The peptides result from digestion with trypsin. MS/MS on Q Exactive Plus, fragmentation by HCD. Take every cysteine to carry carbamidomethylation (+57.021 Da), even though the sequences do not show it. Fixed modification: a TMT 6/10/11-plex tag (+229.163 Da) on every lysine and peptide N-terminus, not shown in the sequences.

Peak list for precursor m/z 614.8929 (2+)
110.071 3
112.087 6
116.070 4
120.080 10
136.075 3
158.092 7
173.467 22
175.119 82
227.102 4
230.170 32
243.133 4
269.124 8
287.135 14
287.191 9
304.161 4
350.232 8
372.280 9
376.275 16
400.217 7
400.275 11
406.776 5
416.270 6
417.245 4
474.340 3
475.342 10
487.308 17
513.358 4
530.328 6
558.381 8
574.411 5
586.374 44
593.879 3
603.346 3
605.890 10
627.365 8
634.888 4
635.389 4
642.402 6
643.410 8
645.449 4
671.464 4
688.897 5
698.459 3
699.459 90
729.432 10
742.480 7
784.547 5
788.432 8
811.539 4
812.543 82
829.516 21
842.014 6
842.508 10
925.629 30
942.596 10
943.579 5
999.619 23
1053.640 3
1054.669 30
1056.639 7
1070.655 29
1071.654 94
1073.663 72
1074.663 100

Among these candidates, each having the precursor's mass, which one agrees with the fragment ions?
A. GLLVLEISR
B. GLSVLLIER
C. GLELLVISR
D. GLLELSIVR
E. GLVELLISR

B; GLSVLLIER. The b and y ion matches total 7 for A, 16 for B, 7 for C, 9 for D and 6 for E.

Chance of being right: 0.99
Peak labels: immonium R-NH3 (112.087), y1-NH3 (158.092), y1 (175.119), tag ion (230.170), internal IE (243.133), y2-NH3 (287.135), b1 (287.191), y2 (304.161), a2 (372.280), y3-NH3 (400.217), b2 (400.275), y3 (417.245), b3 (487.308), y4 (530.328), a4 (558.381), b4 (586.374), prec-H2O^2 (605.890), y5 (643.410), a5 (671.464), b5 (699.459), y6 (742.480), a6 (784.547), b6 (812.543), y7 (829.516), b7 (925.629), y8 (942.596), b8 (1054.669)